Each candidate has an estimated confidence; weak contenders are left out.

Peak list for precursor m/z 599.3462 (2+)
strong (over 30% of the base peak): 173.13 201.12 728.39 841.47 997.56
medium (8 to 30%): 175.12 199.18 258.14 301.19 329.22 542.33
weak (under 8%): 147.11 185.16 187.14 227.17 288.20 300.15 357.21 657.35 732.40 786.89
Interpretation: TVGVLADLQGPK [high]
PTMs: none; Calculated monoisotopic mass: 1196.6765 Da; Matched intensity: 90%; Cleavages seen: 8 of 11
Ions assigned: y1 147.11 | a2 173.13 | b2 201.12 | b3 258.14 | internal LAD 300.15 | y3 301.19 | a4 329.22 | b4 357.21 | y5 542.33 | y6 657.35 | y7 728.39 | y8 841.47 | y10 997.56

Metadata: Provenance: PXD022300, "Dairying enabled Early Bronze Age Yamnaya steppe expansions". Sample conditions: organism: Homo sapiens; material: dental calculus (ancient). Protein cleavage by trypsin. These spectra were measured on Q Exactive HF.